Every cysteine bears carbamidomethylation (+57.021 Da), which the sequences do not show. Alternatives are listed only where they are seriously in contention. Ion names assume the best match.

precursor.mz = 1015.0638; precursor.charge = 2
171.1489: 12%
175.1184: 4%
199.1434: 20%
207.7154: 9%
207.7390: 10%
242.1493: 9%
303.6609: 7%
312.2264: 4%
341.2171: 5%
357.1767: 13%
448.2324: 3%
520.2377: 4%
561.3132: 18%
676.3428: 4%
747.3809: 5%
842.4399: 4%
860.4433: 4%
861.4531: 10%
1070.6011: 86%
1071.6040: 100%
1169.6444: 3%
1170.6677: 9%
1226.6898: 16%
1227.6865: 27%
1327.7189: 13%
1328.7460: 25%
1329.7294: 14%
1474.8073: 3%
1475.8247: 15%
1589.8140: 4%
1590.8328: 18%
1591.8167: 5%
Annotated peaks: a2+ (171.15), y1+ (175.12), b2+ (199.14), int LQ (242.15), b3+ (312.23), int VLQ (341.22), int LQD (357.18), y4+ (448.23), y5+ (561.31), y6+ (676.34), y7+ (747.38), b8-H2O+ (842.44), b8+ (860.44), y10+ (1070.60), y10+ isotope (1071.60), b11+ (1169.64), y12+ (1226.69), y13+ (1327.72), y14+ (1474.81), y15+ (1589.81)
Candidate sequences:
  VVLQDFTGVPLLADIAAMR, confident, 99%
Monoisotopic mass: 2028.1078 Da
Precursor mass error: +2.6 ppm
Measured neutral mass: 2028.113 Da
Residues whose order the peaks leave open: P10-L11, A16-M18

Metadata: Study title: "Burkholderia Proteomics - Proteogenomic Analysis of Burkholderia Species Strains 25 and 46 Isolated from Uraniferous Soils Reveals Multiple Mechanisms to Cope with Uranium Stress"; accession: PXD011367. Sample source (organism): Burkholderia sp. H5.7(2011). The sample: strain: SRS-46; genome: SAMN08567954; material: cells; treatment: untreated (no uranium); dose: 0 µM uranium; time: 1 day; medium: 4 M medium with 0.04% yeast extract. The proteins underwent trypsin digestion. Instrument used: Q Exactive.